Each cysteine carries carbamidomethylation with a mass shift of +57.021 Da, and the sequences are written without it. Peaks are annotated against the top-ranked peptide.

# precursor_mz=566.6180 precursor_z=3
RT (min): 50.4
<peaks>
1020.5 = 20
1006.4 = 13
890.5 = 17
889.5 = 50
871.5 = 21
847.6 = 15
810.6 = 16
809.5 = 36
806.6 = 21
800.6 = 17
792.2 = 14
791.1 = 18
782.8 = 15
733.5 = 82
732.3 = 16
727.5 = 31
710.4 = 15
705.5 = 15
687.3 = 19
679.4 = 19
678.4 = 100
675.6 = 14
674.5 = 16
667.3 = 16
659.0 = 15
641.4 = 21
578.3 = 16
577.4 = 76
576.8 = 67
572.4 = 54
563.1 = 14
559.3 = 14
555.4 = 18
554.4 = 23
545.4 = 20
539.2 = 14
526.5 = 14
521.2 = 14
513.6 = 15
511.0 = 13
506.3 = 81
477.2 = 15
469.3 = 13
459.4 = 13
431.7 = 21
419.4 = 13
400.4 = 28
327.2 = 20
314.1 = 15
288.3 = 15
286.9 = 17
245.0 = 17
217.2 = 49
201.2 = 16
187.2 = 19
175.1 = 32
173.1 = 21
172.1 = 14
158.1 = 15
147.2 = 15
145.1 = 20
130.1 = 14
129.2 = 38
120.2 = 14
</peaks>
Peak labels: 175.1: y1 +R, 288.3: y2 +L, 419.4: y3 +M, 506.3: y4 +S, 678.4: y6 +TA, 809.5: y7 +M, 187.2: b3++ +KML, 545.4: b5 +TA, 674.5: b6 +E, 889.5: b9 +GSA, 1020.5: b10 +M, 511.0: b10++, 559.3: y5-H2O, 577.4: y5 or y11++, 679.4: y6 iso1, 810.6: y7 iso1, 890.5: b9 iso1
Proposed peptide: KMLTAEGSAMTASMLR, very high
PTMs: none; Share of listed intensity explained: 36%; Cleavages seen: 9 of 15; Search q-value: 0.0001; Stretches of unproven order: K1-L3, T4-A5, G7-A9, T11-A12

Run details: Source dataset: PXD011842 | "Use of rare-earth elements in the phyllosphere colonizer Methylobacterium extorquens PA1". Material from Methylorubrum extorquens PA1 was analysed. enzyme=trypsin. For these measurements the instrument was Orbitrap Fusion and fragmentation was done by HCD. MS2 resolution: low (0.5 m/z tolerance).